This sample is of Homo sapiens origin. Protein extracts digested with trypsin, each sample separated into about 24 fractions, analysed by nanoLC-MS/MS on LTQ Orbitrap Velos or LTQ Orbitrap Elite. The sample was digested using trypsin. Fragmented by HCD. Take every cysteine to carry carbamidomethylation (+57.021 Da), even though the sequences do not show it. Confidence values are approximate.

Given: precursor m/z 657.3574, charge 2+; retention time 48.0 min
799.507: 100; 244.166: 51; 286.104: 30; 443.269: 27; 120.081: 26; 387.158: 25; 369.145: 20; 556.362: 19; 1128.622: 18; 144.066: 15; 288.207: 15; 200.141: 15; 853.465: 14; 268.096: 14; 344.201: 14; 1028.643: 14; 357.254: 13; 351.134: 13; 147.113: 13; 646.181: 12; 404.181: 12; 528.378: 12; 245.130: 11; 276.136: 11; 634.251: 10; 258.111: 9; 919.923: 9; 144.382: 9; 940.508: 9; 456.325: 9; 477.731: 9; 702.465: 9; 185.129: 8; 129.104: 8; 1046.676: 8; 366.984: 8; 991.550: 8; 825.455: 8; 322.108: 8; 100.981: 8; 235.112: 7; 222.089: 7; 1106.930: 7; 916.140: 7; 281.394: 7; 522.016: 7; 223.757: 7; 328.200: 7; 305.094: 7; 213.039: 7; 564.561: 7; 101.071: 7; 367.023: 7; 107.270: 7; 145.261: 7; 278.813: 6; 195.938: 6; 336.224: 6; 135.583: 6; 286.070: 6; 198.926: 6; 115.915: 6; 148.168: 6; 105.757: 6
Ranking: {"(ac)-ENTQPFVVLPK": 0.99}
Formula: C61H96N14O18
Intensity explained: 50%
Order not shown by the fragments: E1-N2, F6-V7
Peaks accounted for:
- 101.07: immonium Q
- 120.08: immonium F
- 129.10: y1-H2O
- 144.07: a1
- 147.11: y1
- 244.17: y2
- 245.13: int PF
- 258.11: a2
- 268.10: b2-H2O
- 286.10: b2
- 344.20: int PFV
- 357.25: y3
- 369.15: b3-H2O
- 387.16: b3
- 443.27: int PFVV
- 456.33: y4
- 702.47: y6
- 799.51: y7